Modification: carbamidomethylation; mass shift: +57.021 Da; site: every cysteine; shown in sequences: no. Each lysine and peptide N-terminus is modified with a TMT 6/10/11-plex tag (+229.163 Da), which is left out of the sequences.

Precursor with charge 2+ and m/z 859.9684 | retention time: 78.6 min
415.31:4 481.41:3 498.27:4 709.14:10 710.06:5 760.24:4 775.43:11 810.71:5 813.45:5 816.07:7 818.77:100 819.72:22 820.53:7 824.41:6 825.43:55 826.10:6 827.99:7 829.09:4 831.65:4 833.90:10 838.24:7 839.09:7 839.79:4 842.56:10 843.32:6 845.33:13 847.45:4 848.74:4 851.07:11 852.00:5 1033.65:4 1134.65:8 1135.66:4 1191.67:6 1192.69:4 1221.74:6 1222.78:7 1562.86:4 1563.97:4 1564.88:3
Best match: GQLGTYTIASPPER, fairly confident, 90%
Modified residues: only the fixed ones; Formula: C73[13C]4H124N19[15N]O24; Intensity explained: 11%; Cleavages seen: 4 of 13; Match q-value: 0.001; Protein match: Dedicator of cytokinesis protein 7 (DOCK7, Q96N67); Species: Homo sapiens; Observed mass: 1717.922 Da
Assigned peaks: 415.31 -> b2, 481.41 -> y4-NH3, 498.27 -> y4, 831.65 -> b6-H2O, 851.07 -> p-H2O 2+, 1033.65 -> y9, 1191.67 -> y11, 1192.69 -> y11 isotope, 1221.74 -> b10

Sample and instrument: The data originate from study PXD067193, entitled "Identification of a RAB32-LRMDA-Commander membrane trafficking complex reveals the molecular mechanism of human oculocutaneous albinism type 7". The specimen is from Homo sapiens. Conditions of this sample: material: GFP-trap pulldown from cultured cells; treatment: GFP-trap pull-down; method: TMT 10plex, high-pH fractionated, SPS-MS3, Proteome Discoverer result file. Proteolysis was carried out with trypsin. Frag. method: CID. MS2 resolution: low (0.5 m/z tolerance).